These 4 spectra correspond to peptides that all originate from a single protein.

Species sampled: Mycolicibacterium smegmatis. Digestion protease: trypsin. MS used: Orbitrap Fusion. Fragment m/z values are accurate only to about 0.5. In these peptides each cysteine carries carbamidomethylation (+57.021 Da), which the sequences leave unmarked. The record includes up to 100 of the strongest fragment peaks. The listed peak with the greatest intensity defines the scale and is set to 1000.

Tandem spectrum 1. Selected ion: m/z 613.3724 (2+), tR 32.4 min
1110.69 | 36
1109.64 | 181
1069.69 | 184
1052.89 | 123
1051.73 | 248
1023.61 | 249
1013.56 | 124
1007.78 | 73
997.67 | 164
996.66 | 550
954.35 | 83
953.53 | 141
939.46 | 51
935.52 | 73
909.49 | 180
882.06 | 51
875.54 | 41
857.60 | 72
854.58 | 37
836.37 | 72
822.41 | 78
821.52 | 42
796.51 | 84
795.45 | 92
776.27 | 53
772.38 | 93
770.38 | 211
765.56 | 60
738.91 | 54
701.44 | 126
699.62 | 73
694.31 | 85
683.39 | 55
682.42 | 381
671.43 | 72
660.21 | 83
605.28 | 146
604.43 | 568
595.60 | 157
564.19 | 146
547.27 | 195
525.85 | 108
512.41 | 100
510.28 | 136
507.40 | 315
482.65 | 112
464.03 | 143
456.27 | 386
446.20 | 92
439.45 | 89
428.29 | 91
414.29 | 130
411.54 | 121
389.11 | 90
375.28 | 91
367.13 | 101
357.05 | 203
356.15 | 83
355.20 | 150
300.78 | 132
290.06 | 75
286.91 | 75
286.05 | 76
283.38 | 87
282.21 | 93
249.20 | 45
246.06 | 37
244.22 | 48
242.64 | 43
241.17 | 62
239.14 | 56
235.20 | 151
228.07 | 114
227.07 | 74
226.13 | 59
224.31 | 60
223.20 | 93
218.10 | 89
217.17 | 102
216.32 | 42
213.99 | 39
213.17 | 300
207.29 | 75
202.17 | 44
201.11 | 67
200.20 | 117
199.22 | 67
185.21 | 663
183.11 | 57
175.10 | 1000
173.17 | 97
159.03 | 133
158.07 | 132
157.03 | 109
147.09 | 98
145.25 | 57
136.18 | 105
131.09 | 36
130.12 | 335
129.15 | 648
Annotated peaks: 175.10 (y1) | 246.06 (y2) | 456.27 (y4) | 464.03 (y8^2) | 1013.56 (y9) | 507.40 (y9^2) | 213.17 (b2) | 414.29 (b4) | 770.38 (b7) | 1051.73 (b10) | 157.03 (y1-H2O) | 158.07 (y1-NH3) | 228.07 (y2-H2O) | 682.42 (y6-NH3) | 795.45 (y7-NH3) | 909.49 (y8-NH3) | 1109.64 (y10-NH3) | 282.21 (b3-H2O) | 510.28 (b5-NH3) | 185.21 (a2) | 1023.61 (a10) | 604.43 (parent-H2O^2) | 683.39 (y6-NH3 iso1) | 1052.89 (b10 iso1) | 1110.69 (y10-NH3 iso1)
Shortlist: {"VLSNLSRPLAR": "99%"}

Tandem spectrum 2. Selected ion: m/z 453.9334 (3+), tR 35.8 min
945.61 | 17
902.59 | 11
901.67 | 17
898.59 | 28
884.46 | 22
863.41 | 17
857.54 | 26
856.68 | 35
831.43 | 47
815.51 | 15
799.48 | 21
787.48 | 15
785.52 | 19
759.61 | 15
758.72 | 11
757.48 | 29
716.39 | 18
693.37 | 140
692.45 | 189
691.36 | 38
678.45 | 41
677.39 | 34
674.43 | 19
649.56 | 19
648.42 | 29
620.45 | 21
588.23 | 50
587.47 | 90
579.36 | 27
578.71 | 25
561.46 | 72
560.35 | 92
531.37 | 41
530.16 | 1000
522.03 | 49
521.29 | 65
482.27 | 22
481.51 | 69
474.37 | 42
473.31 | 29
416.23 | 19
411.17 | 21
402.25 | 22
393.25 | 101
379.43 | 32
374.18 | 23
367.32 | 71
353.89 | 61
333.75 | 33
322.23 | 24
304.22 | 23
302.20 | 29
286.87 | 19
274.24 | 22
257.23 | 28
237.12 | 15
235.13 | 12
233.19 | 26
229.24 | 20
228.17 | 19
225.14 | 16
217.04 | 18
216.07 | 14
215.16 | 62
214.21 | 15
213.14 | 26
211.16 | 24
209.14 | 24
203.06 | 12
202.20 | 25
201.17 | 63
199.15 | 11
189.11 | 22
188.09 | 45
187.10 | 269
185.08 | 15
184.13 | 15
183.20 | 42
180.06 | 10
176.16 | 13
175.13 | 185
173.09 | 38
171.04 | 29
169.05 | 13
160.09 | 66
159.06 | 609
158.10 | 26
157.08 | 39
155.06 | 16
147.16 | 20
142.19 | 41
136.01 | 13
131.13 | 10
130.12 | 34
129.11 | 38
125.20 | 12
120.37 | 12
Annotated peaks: 175.13 (y1) | 411.17 (y3) | 692.45 (y6) | 481.51 (y8^2) | 530.16 (y9^2) | 587.47 (y10^2) | 187.10 (b2) | 302.20 (b3) | 393.25 (y3-H2O) | 159.06 (a2)
Shortlist: {"SVDPLRPLAHVR": "99%"}

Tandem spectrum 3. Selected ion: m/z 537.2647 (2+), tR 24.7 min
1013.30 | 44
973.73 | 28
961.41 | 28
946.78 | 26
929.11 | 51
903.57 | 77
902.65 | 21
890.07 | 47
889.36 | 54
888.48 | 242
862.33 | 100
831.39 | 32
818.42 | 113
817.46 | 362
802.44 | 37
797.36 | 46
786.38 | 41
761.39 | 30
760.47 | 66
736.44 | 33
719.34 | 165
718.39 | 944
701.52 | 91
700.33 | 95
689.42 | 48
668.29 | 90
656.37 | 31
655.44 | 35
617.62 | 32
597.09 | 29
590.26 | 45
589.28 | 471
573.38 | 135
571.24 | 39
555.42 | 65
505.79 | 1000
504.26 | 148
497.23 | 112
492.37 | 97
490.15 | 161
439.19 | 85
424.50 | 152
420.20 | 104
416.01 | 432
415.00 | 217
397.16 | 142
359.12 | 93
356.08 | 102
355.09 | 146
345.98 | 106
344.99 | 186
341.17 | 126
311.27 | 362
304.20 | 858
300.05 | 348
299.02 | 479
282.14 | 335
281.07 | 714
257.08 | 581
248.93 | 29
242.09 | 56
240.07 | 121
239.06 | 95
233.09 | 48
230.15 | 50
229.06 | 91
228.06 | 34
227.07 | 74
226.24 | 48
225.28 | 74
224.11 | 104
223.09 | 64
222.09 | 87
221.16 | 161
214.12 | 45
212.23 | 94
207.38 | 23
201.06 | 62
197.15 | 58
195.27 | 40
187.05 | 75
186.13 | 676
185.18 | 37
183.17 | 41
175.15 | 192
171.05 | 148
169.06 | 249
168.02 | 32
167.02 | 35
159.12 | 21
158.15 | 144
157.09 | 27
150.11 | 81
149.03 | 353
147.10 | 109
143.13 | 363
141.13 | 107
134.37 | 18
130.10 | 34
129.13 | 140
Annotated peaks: 175.15 (y1) | 304.20 (y2) | 490.15 (y4) | 589.28 (y5) | 718.39 (y6) | 817.46 (y7) | 888.48 (y8) | 186.13 (b2) | 257.08 (b3) | 655.44 (b7) | 157.09 (y1-H2O) | 571.24 (y5-H2O) | 700.33 (y6-H2O) | 169.06 (b2-NH3) | 239.06 (b3-H2O) | 240.07 (b3-NH3) | 158.15 (a2 or y1-NH3) | 590.26 (y5 iso1) | 719.34 (y6 iso1) | 818.42 (y7 iso1) | 889.36 (y8 iso1)
Shortlist: {"ANAVEVADER": "99%"}

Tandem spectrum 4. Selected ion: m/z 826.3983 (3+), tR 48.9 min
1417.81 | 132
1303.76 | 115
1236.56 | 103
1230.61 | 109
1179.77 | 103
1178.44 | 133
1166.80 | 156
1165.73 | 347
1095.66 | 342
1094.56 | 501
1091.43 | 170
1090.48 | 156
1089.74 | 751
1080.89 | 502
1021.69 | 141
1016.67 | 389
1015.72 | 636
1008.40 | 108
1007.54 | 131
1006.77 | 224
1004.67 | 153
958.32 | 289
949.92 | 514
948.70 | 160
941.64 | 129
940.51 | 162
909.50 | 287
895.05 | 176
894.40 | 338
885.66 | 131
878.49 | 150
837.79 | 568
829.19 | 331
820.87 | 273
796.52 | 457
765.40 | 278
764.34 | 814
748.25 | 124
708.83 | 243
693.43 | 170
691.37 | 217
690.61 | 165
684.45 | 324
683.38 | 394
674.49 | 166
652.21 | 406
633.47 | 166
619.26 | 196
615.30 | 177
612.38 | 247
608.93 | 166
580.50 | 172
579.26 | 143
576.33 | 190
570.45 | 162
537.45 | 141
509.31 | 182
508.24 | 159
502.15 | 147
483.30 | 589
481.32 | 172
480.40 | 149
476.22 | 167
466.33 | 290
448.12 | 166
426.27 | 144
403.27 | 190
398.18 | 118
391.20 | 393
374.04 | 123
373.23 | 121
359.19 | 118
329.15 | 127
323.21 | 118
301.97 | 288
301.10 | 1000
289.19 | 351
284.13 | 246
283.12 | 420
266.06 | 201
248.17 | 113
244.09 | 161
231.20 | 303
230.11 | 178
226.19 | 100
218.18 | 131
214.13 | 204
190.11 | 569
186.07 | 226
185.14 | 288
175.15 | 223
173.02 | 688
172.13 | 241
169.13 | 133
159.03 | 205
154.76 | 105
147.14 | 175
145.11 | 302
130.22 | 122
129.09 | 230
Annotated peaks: 147.14 (y1) | 218.18 (y2) | 289.19 (y3) | 426.27 (y4) | 483.30 (y5) | 612.38 (y6) | 683.38 (y7) | 796.52 (y8) | 909.50 (y9) | 1094.56 (y11) | 1165.73 (y12) | 652.21 (y13^2) | 708.83 (y14^2) | 837.79 (y16^2) | 894.40 (y17^2) | 958.32 (y18^2) | 1015.72 (y19^2) | 173.02 (b2) | 301.10 (b3) | 448.12 (b4) | 691.37 (b6) | 129.09 (y1-H2O) | 283.12 (b3-H2O) | 145.11 (a2) | 1095.66 (y11 iso1) | 1166.80 (y12 iso1)
Shortlist: {"DGQFDQIEQNHAGQLIAEGHAAK": "99%"}

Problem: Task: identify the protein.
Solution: Acyl-CoA dehydrogenase FadE6 (fadE6, I7FDS5).

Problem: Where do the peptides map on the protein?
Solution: SVDPLRPLAHVR (183-194), ANAVEVADER (195-204), VLSNLSRPLAR (205-215), DGQFDQIEQNHAGQLIAEGHAAK (619-641).

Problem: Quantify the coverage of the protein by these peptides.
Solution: Covered residues: 56/734 (8%).